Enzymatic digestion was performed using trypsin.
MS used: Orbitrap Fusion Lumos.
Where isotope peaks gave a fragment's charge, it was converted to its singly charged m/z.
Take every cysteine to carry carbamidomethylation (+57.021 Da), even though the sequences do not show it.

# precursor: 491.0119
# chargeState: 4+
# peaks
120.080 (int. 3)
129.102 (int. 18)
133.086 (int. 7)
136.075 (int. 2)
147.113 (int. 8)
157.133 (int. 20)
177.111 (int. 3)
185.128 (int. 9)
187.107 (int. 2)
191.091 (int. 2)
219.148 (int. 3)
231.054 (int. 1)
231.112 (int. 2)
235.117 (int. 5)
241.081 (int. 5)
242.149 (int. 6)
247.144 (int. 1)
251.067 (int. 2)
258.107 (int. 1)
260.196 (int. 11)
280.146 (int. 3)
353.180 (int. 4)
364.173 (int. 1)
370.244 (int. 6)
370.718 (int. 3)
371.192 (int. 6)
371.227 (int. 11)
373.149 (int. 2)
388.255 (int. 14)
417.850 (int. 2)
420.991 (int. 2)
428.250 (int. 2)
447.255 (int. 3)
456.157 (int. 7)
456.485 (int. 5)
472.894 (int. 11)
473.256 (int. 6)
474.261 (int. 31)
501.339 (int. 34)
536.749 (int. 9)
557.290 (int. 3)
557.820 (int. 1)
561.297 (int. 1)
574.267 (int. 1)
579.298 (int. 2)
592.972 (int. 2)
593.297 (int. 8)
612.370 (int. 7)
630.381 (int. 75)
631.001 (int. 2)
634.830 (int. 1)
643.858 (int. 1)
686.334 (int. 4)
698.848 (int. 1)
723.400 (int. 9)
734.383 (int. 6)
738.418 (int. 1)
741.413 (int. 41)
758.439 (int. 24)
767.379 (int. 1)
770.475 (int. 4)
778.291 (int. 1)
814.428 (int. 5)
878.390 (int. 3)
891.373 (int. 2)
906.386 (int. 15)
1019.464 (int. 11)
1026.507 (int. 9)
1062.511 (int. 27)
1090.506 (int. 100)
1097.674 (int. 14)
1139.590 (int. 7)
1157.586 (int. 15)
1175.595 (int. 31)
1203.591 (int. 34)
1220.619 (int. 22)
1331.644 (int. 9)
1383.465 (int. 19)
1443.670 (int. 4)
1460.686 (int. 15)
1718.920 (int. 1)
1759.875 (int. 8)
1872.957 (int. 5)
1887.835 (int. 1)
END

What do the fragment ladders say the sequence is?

Precursor at m/z 491.0119 and 4+, hence neutral mass 1960.018 Da.

The y series is read from the C-terminus and starts from water plus a proton (19.018):
y1 147.113: +128.095 = K
y2 260.196: +113.083 = L/I
y3 388.255: +128.059 = Q
y4 501.339: +113.084 = L/I
y5 630.381: +129.042 = E
y6 758.439: +128.058 = Q
Remainder from the last y ion to MH+: 1202.59 = an open gap

b-ion ladder, read starting at the N-terminus, from a single proton (1.007):
b2 185.128: +184.121 = possibly A + L/I (order not shown)
b4 428.250: +243.122 = possibly D + K, or R + S (order not shown)
b5 557.290: +129.040 = E
b6 686.334: +129.044 = E
b7 814.428: +128.094 = K
b9 1090.506: +276.078 = possibly E + M(+15.99) (order not shown)
b10 1203.591: +113.085 = L/I
b11 1331.644: +128.053 = Q
b12 1460.686: +129.042 = E

Together the steps give [184.121][243.122]EEK[276.078]LQELQLK, with each open stretch written as its mass. I and L are not distinguished.

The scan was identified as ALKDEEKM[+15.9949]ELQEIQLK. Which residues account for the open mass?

The gap of 184.121 is AL, calculated 184.121.
The gap of 243.122 is KD, calculated 243.122.
The gap of 276.078 is M[+15.9949]E, calculated 276.078.
The whole peptide comes to 1960.019 Da, against 1960.018 measured.

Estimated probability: 99%
Interpreted peaks: 129.102: y1-H2O, 147.113: y1, 157.133: a2, 185.128: b2, 242.149: LQ internal, 258.107: QE internal, 260.196: y2, 353.180: ELQ-H2O internal, 364.173: b9(3+), 370.244: y3-H2O, 370.718: y6-H2O(2+), 371.192: ELQ internal, 371.227: y3-NH3, 388.255: y3, 428.250: b4, 501.339: y4, 536.749: b9-H2O(2+), 557.290: b5, 592.972: y14(3+), 593.297: b10-H2O(2+), 612.370: y5-H2O, 630.381: y5, 686.334: b6, 741.413: y6-NH3, 758.439: y6, 814.428: b7, 1026.507: b9-CH4SO, 1062.511: a9, 1090.506: b9, 1139.590: b10-CH4SO, 1175.595: a10, 1203.591: b10, 1331.644: b11, 1443.670: b12-NH3, 1460.686: b12, 1759.875: y14-NH3, 1872.957: y15-NH3